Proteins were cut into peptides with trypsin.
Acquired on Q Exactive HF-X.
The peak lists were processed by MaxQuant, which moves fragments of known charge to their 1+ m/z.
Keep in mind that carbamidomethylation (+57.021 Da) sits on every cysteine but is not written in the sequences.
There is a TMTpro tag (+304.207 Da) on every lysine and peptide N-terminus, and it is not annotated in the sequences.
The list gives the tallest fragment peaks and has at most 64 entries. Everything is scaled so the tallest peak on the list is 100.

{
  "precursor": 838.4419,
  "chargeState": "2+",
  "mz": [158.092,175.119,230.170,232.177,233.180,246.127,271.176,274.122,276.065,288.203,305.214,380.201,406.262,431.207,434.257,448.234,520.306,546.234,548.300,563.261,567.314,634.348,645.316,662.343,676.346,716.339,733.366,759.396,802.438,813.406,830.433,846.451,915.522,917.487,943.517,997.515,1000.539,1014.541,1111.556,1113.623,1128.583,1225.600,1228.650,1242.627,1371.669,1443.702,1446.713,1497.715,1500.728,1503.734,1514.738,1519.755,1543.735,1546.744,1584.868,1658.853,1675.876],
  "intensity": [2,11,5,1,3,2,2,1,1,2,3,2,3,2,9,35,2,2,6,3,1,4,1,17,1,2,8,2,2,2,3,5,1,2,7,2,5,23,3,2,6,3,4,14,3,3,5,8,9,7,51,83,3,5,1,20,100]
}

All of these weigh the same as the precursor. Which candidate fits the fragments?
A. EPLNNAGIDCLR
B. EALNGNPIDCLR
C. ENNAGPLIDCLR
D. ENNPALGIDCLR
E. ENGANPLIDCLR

Selected: D, ENNPALGIDCLR.

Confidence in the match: 99%
Annotation:
158.092  y1-NH3
175.119  y1
271.176  y2-NH3
288.203  y2
305.214  intact tag
406.262  a1
431.207  y3-NH3
434.257  b1
448.234  y3
520.306  a2
546.234  y4-NH3
548.300  b2
563.261  y4
567.314  int(PALGID)
634.348  a3
645.316  b3-NH3
662.343  b3
676.346  y5
716.339  y6-NH3
733.366  y6
759.396  b4
802.438  a5
813.406  b5-NH3
830.433  b5
846.451  y7
915.522  a6
917.487  y8
943.517  b6
997.515  y9-NH3
1000.539  b7
1014.541  y9
1111.556  y10-NH3
1113.623  b8
1128.583  y10
1225.600  y11-NH3
1228.650  b9
1242.627  y11
1675.876  precursor